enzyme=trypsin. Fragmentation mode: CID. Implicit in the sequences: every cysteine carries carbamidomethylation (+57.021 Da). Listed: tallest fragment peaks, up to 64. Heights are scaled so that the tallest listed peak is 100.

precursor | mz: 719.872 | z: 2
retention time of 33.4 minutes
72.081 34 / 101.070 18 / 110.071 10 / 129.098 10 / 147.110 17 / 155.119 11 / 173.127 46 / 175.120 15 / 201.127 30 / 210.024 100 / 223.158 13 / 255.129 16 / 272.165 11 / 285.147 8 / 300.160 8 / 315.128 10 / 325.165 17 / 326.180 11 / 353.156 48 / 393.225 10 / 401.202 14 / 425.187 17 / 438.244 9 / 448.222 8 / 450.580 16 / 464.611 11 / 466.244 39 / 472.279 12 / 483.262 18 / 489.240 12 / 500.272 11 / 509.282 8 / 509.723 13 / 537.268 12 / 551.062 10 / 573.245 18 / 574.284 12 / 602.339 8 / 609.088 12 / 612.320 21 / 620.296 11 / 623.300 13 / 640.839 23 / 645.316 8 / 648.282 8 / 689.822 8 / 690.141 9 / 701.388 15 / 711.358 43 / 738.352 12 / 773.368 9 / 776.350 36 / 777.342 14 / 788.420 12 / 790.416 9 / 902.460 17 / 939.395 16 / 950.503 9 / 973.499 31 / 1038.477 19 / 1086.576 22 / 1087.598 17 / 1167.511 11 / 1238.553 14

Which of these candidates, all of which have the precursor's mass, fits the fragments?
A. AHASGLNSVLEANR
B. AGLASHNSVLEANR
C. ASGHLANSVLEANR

C = ASGHLANSVLEANR.

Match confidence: 99%
Assigned peaks:
175.120,y(1)
489.240,y(4)
701.388,y(6)
788.420,y(7)
902.460,y(8)
973.499,y(9)
1086.576,y(10)
612.320,y(11)²⁺
640.839,y(12)²⁺
353.156,b(4)
466.244,b(5)
537.268,b(6)
738.352,b(8)
950.503,b(10)
448.222,b(5)-H2O
438.244,a(5)
509.282,a(6)
711.358,precursor-NH3²⁺
315.128,internal-EAN
72.081,immonium V
110.071,immonium H
Likely interfering peptide: TVAEVYGAADGEEK/2 at m/z 719.84, with b(4) 401.202, b(5) 500.272, y(6) 648.282, y(9) 939.395, y(11) 1167.511, y(12) 1238.553